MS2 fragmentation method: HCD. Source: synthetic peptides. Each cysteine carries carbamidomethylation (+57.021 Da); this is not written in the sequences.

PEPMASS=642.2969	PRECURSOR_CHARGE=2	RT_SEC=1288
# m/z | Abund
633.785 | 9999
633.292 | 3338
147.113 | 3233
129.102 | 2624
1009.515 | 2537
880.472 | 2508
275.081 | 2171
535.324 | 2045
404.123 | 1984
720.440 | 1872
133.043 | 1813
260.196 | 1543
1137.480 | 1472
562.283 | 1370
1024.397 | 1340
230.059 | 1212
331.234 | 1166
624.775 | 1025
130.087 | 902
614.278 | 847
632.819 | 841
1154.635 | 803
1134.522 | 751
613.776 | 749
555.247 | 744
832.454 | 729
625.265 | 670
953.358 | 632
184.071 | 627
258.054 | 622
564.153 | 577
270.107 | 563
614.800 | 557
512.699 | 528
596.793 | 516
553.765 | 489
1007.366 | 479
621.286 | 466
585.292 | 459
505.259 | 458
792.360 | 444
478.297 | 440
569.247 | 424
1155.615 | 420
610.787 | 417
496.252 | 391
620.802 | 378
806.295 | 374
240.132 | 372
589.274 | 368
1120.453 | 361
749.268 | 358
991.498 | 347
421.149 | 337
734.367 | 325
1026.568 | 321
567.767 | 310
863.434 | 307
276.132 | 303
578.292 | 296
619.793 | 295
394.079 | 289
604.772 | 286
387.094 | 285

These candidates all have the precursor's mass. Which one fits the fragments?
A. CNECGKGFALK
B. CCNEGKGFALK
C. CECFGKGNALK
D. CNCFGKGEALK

A, CNECGKGFALK. For the b and y ions, the match counts are 20 for A, 15 for B, 9 for C and 12 for D.

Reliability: 99%
Assignments:
mz,ion
129.10,y1-H2O
130.09,y1-NH3
133.04,a1
147.11,y1
258.05,b2-NH3
260.20,y2
275.08,b2
276.13,GFA internal
331.23,y3
387.09,b3-NH3
404.12,b3
478.30,y4
496.25,y9-H2O²⁺
505.26,y9²⁺
512.70,b9²⁺
535.32,y5
553.77,y10-NH3²⁺
562.28,y10²⁺
564.15,b4
569.25,b10²⁺
633.29,prec-H2O²⁺
633.79,prec-NH3²⁺
720.44,y7
749.27,b6
806.30,b7
863.43,y8-NH3
880.47,y8
953.36,b8
991.50,y9-H2O
1007.37,b9-NH3
1009.52,y9
1024.40,b9
1120.45,b10-NH3
1137.48,b10